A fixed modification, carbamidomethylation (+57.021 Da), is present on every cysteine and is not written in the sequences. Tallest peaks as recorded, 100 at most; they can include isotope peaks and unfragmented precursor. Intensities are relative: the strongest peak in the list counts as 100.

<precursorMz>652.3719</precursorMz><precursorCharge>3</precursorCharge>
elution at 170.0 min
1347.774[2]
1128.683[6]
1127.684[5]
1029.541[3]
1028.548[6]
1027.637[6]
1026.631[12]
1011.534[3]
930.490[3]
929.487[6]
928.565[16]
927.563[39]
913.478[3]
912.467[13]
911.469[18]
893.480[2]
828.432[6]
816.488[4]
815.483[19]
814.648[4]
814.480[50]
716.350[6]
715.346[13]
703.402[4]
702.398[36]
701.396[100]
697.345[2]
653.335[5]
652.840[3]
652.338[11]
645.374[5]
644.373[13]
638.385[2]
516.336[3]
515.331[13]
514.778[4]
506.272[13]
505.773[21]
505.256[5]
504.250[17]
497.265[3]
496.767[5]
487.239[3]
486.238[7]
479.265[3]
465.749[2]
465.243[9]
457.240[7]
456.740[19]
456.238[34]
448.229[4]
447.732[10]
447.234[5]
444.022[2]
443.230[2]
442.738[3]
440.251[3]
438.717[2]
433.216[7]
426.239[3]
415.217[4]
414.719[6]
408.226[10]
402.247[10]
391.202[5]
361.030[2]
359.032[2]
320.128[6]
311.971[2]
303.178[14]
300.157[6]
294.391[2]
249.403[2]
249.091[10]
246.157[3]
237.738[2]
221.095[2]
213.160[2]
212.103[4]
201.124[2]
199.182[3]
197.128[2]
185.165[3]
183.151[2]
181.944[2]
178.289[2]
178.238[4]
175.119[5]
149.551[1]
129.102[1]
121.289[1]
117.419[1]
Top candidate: M(+15.99)TALAPNLTVLLGELVGAR
Match confidence: confident
Mods: oxidation on M1
Elemental formula: C86H151N23O26S
Calculated monoisotopic mass: 1954.0921 Da
Source protein: Nop domain-containing protein (nol-58, O45012)
Peak annotations: 701.40 -> y7, 814.48 -> y8, 927.56 -> y9, 702.40 -> y7 isotope, 815.48 -> y8 isotope, 911.47 -> b9-H2O, 504.25 -> b5, 928.57 -> y9 isotope, 303.18 -> y3, 715.35 -> b7, 515.33 -> y5, 644.37 -> y6, 912.47 -> b9-H2O isotope, 1026.63 -> y10, 402.25 -> y4, 249.09 -> b2, 486.24 -> b5-H2O, 433.22 -> b4, 1028.55 -> b10, 716.35 -> b7 isotope, 929.49 -> b9, 1128.68 -> y11 isotope, 320.13 -> b3, 1027.64 -> y10 isotope, 828.43 -> b8, 300.16 -> internal-LGE, 1127.68 -> y11, 505.26 -> b5 isotope, 175.12 -> y1, 645.37 -> y6 isotope, 703.40 -> y7 2nd isotope, 816.49 -> y8 2nd isotope, 212.10 -> internal-PN, 440.25 -> b5-CH4SO, 913.48 -> b9-H2O 2nd isotope, 246.16 -> y2, 516.34 -> y5 isotope, 185.17 -> internal-VL-CO, 426.24 -> internal-PNLT, 487.24 -> b5-H2O isotope, 930.49 -> b9 isotope, 221.10 -> a2, 213.16 -> internal-VL, 201.12 -> internal-TV, 638.39 -> internal-PNLTVL

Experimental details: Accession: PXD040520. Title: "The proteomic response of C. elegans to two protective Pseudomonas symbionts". Origin (species): Caenorhabditis elegans. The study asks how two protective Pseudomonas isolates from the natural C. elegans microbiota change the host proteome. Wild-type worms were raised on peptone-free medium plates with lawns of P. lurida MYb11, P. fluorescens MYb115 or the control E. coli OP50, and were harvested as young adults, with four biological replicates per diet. Peptides were generated by digestion with trypsin. Acquisition details: instrument Orbitrap Fusion Lumos, fragmentation HCD.